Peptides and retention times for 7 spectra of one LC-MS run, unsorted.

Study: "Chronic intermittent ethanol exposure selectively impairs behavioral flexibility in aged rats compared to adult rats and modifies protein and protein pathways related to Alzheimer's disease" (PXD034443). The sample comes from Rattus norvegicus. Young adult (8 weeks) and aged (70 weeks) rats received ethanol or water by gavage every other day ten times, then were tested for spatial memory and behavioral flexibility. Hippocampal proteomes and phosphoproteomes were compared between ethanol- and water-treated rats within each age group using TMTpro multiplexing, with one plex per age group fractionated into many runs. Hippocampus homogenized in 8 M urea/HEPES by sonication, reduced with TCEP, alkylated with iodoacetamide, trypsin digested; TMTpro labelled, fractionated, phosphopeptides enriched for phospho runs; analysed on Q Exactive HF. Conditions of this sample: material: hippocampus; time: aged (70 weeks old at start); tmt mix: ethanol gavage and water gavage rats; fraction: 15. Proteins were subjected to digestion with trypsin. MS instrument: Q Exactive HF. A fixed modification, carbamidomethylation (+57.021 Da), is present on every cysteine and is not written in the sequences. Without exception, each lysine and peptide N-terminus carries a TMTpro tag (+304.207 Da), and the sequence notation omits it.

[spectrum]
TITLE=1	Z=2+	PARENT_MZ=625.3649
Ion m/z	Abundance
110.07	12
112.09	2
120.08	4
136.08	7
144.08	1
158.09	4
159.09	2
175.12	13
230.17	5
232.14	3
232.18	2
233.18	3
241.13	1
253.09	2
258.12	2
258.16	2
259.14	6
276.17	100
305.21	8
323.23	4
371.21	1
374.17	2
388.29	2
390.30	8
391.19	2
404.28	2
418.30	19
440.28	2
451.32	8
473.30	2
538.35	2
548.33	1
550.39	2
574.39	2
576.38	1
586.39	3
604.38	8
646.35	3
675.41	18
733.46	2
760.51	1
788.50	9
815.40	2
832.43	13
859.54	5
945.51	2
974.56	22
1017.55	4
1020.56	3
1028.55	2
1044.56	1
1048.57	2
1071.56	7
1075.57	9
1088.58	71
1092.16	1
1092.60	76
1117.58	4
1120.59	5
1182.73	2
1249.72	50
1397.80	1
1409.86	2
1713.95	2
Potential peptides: {"IWALADTR": "99%"}
Assigned peaks: 112.09 imm. R-NH3 | 158.09 y1-NH3 | 159.09 imm. W | 175.12 y1 | 258.12 int WA | 258.16 y2-H2O | 259.14 y2-NH3 | 276.17 y2 | 305.21 intact tag | 371.21 int WAL | 374.17 y3-NH3 | 390.30 a1 | 391.19 y3 | 418.30 b1 | 576.38 a2 | 604.38 b2 | 646.35 y6 | 675.41 b3 | 760.51 a4 | 788.50 b4 | 815.40 y7-NH3 | 832.43 y7 | 859.54 b5 | 974.56 b6 | 1249.72 precursor
Elution time: 72.8 minutes

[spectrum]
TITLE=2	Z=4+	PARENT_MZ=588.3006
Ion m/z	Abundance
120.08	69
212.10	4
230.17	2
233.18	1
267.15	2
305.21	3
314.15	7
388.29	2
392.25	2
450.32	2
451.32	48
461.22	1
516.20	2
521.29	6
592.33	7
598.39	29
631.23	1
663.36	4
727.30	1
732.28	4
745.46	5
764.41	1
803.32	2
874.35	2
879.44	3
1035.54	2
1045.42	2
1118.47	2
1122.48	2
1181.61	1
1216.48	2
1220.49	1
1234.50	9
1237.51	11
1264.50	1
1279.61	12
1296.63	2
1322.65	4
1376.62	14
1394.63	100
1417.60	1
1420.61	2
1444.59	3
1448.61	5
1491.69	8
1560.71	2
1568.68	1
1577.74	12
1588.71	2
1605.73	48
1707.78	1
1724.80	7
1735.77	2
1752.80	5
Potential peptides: {"SEAATDREDDPNFFK": "99%"}
Assigned peaks: 120.08 imm. F | 212.10 int PN | 305.21 intact tag | 392.25 b1 | 451.32 y1 | 516.20 int DRED | 521.29 b2 | 592.33 b3 | 598.39 y2 | 663.36 b4 | 745.46 y3 | 764.41 b5 | 879.44 b6 | 1035.54 b7 | 1279.61 b9 | 1376.62 b10-H2O | 1394.63 b10 | 1491.69 b11 | 1577.74 a12 | 1588.71 b12-NH3 | 1605.73 b12 | 1724.80 a13 | 1735.77 b13-NH3 | 1752.80 b13
Elution time: 51.2 minutes

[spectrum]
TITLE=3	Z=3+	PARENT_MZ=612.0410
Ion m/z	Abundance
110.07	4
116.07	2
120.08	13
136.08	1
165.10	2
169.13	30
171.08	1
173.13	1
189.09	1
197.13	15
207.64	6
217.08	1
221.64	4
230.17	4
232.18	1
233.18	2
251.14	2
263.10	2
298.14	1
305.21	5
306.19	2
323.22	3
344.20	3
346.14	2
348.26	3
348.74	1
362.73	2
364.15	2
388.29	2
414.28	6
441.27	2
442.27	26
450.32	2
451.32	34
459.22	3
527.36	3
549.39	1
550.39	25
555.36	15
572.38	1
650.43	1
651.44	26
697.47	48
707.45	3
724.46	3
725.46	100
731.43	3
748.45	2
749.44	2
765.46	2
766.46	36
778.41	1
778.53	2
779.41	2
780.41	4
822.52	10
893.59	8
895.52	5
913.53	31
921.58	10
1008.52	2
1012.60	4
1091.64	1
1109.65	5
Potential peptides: {"HLGLPVFN(+0.98)TVK": "99%"}
Assigned peaks: 110.07 imm. H | 120.08 imm. F | 169.13 int PV-CO | 189.09 int N(+0.98)T-CO | 197.13 int PV | 217.08 int N(+0.98)T | 221.64 b1++ | 263.10 int FN(+0.98) | 305.21 intact tag | 344.20 int PVF | 346.14 int FN(+0.98)T-H2O | 364.15 int FN(+0.98)T | 414.28 a1 | 442.27 b1 | 451.32 y1 | 459.22 int PVFN(+0.98) | 527.36 a2 | 550.39 y2 | 555.36 b2 | 651.44 y3 | 697.47 a4 | 707.45 b4-H2O | 725.46 b4 | 748.45 y4-H2O | 749.44 y4-NH3 | 766.46 y4 | 822.52 b5 | 893.59 a6 | 895.52 y5-H2O | 913.53 y5 | 921.58 b6 | 1012.60 y6 | 1091.64 y7-H2O | 1109.65 y7
Elution time: 72.3 minutes

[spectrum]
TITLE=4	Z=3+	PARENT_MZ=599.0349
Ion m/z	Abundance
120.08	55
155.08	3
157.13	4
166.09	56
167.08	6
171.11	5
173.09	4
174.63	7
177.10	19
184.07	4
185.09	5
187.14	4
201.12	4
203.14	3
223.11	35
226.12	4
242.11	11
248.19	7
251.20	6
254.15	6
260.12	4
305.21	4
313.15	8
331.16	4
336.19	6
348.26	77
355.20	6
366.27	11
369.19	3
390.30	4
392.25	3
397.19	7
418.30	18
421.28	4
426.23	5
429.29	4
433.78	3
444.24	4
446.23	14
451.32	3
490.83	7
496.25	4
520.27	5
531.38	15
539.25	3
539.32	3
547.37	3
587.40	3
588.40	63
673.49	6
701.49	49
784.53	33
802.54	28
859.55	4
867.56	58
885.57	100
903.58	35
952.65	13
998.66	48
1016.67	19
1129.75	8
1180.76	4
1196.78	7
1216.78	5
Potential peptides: {"LLGLTTILSATALGF": "99%"}
Assigned peaks: 120.08 imm. F | 155.08 int AT-H2O | 166.09 y1 | 171.11 int LG | 173.09 int AT | 201.12 int LS | 223.11 y2 | 242.11 int SAT-H2O | 260.12 int SAT | 305.21 intact tag | 331.16 int SATA | 336.19 y3 | 390.30 a1 | 418.30 b1 | 531.38 b2 | 588.40 b3 | 673.49 a4 | 701.49 b4 | 784.53 b5-H2O | 802.54 b5 | 885.57 b6-H2O | 903.58 b6 | 998.66 b7-H2O | 1016.67 b7 | 1129.75 b8 | 1216.78 b9
Elution time: 109.3 minutes

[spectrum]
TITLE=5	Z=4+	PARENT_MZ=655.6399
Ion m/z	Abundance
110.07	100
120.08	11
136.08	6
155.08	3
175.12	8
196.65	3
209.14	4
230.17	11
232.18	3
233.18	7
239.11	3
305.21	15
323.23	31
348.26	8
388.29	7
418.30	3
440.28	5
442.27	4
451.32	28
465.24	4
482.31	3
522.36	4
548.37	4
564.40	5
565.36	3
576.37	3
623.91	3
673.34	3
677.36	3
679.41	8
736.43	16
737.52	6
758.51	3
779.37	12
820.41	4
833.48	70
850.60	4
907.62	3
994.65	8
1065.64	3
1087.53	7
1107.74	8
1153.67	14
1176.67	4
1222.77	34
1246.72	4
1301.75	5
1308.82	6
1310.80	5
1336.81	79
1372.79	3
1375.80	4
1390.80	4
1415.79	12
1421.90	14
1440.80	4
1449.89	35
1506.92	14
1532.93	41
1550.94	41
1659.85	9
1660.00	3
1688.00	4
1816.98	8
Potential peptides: {"KIGSLDNITHVPGGGNK": "99%"}
Assigned peaks: 110.07 imm. H | 155.08 int PG | 239.11 int TH | 305.21 intact tag | 451.32 y1 | 565.36 y2 | 679.41 y4 | 736.43 y5 | 737.52 b1 | 833.48 y6 | 850.60 b2 | 907.62 b3 | 994.65 b4 | 1107.74 b5 | 1222.77 b6 | 1308.82 a7 | 1336.81 b7 | 1421.90 a8 | 1449.89 b8 | 1532.93 b9-H2O | 1550.94 b9 | 1660.00 a10 | 1688.00 b10
Elution time: 54.3 minutes

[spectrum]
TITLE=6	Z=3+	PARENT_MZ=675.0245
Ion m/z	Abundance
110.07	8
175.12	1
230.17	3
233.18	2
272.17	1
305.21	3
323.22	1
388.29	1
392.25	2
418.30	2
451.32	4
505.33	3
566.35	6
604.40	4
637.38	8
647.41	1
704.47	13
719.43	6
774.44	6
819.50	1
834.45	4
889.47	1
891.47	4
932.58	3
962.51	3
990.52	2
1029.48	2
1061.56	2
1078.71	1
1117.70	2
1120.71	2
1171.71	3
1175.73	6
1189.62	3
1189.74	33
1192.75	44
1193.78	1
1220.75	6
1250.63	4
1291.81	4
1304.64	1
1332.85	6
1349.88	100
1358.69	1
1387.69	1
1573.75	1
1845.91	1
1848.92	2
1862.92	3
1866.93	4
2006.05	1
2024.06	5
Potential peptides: {"SLVDN(+0.98)GAATDHADK": "99%"}
Assigned peaks: 110.07 imm. H | 305.21 intact tag | 392.25 b1 | 451.32 y1 | 505.33 b2 | 566.35 y2 | 604.40 b3 | 637.38 y3 | 719.43 b4 | 774.44 y4 | 834.45 b5 | 889.47 y5 | 891.47 b6 | 962.51 b7 | 990.52 y6 | 1061.56 y7 | 1189.62 y9 | 1304.64 y10
Elution time: 38.8 minutes

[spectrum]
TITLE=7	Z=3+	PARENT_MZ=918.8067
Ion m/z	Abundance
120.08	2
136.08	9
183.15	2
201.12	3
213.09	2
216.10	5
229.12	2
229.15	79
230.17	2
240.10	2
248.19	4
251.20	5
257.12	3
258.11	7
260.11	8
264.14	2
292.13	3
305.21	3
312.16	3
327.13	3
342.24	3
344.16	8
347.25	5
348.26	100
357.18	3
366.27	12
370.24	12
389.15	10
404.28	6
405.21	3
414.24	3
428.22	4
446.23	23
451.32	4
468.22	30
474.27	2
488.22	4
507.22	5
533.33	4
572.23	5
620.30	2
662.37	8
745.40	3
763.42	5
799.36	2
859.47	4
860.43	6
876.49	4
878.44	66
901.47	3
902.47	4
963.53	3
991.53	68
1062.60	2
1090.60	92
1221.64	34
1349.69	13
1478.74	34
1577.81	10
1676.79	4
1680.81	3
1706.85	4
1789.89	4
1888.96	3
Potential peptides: {"VEETDIVMQEVETVSQQYLPL": "99%"}
Assigned peaks: 136.08 imm. Y | 201.12 int TV | 216.10 int SQ | 229.12 int DI | 229.15 y2 | 240.10 int QE-H2O | 257.12 int QQ | 258.11 int QE | 260.11 int MQ | 264.14 int QY-CO | 292.13 int QY | 305.21 intact tag | 342.24 y3 | 344.16 int SQQ | 357.18 int QEV | 389.15 int MQE | 404.28 b1 | 405.21 int QYL | 488.22 int VMQE | 507.22 int SQQY | 533.33 b2 | 662.37 b3 | 745.40 b4-H2O | 763.42 b4 | 860.43 b5-H2O | 878.44 b5 | 963.53 a6 | 991.53 b6 | 1062.60 a7 | 1090.60 b7 | 1221.64 b8 | 1349.69 b9 | 1478.74 b10 | 1577.81 b11 | 1706.85 b12 | 1789.89 b13-H2O | 1888.96 b14-H2O
Elution time: 107.6 minutes